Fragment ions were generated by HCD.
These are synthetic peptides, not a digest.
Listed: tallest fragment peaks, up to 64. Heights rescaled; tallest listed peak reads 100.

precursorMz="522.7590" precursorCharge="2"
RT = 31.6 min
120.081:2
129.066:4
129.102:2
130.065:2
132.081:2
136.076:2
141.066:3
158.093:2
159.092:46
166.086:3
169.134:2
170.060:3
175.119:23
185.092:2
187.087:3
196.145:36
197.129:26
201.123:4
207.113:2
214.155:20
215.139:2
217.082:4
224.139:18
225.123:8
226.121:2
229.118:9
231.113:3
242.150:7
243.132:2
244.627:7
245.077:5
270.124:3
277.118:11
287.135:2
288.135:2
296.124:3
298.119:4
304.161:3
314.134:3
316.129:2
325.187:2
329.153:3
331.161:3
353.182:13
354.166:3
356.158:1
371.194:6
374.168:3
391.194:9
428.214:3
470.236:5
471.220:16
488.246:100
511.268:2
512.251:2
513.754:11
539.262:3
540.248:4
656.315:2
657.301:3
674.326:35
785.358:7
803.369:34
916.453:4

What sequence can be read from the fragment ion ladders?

The precursor sits at m/z 522.7590 with charge 2+, so the neutral mass is 1043.503 Da.

y series, reading in from the C-terminus, initial value water plus a proton (19.018):
y1 175.119: +156.101 = R
y2 304.161: +129.042 = E
y3 391.194: +87.033 = S
y4 488.246: +97.052 = P
y5 674.326: +186.080 = W
y6 803.369: +129.043 = E
y7 916.453: +113.084 = L/I
Delta mass, final y ion to intact peptide (MH+): 128.06 = Q

Reading from the N-terminal end, the b series starts at a proton (1.007):
b2 242.150: +241.143 = a gap that could be L/I + Q
b3 371.194: +129.044 = E

We match the spectrum to QLEWPSER, calculated mass 1043.504 Da. The masses do not tell L from I, so that choice is not read from the ladders.

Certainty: confident
Fragment matches: 158.093 y1-NH3, 159.092 imm W, 175.119 y1, 185.092 internal PS, 214.155 a2, 215.139 internal LE-CO, 217.082 internal SE, 224.139 b2-H2O, 225.123 b2-NH3, 242.150 b2, 243.132 internal LE, 244.627 y4²⁺, 287.135 y2-NH3, 288.135 internal EW-CO, 296.124 internal PSE-H2O, 298.119 internal EW-H2O, 304.161 y2, 314.134 internal PSE, 316.129 internal EW, 329.153 y5-NH3²⁺, 353.182 b3-H2O, 354.166 b3-NH3, 371.194 b3, 374.168 y3-NH3, 391.194 y3, 470.236 y4-H2O, 471.220 y4-NH3, 488.246 y4, 513.754 parent-H2O²⁺, 539.262 b4-H2O, 540.248 b4-NH3, 656.315 y5-H2O, 657.301 y5-NH3, 674.326 y5, 785.358 y6-H2O, 803.369 y6, 916.453 y7